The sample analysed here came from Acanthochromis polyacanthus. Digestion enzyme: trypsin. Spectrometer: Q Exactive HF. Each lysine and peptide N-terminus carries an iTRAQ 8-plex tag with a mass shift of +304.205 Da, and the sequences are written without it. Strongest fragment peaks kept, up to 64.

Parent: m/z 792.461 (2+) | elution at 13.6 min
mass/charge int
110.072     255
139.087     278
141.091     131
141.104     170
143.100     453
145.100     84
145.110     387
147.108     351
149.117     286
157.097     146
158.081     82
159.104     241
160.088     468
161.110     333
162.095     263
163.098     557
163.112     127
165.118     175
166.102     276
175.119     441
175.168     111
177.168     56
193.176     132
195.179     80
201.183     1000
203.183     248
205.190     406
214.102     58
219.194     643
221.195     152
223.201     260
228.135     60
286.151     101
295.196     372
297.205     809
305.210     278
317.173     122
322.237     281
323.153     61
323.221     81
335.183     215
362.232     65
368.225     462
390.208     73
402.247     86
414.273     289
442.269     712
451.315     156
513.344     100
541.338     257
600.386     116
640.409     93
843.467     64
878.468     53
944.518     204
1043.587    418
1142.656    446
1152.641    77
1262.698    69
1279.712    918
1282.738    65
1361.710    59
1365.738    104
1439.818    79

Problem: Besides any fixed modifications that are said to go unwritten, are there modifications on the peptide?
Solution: No modifications to list.

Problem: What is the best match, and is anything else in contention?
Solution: HVVTNEVVVQR
Reliability: confident

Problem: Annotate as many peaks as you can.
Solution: 110.072 [imm H]; 175.119 [y1]; 286.151 [y2-NH3]; 402.247 [y3]; 414.273 [a1]; 442.269 [b1]; 513.344 [a2]; 541.338 [b2]; 600.386 [y5]; 640.409 [b3]; 843.467 [y7]; 944.518 [y8]; 1043.587 [y9]; 1142.656 [y10]

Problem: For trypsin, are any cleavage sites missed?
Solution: No missed sites.